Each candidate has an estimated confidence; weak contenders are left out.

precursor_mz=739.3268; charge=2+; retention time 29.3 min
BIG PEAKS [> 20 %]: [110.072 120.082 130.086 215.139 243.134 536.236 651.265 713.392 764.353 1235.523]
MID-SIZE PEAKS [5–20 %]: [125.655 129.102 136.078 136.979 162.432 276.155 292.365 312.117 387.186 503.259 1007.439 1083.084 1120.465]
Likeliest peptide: IEDNNQLDMEEK
Reliability: highly likely
Other contenders: none
Modified residues: none
Molecular formula: C59H96N16O26S
Precursor mass error: -0.8 ppm
Intensity explained: 65%
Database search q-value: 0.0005
Observed mass: 1476.639 Da
Peak assignments:
129.102  y1-H2O
130.086  y1-NH3
215.139  a2
243.134  b2
276.155  y2
387.186  y3-H2O
536.236  y4
651.265  y5
764.353  y6
1235.523  y10

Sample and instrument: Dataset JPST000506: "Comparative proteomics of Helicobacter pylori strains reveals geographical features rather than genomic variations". Conditions of this sample: organism: Helicobacter pylori. Protease: trypsin.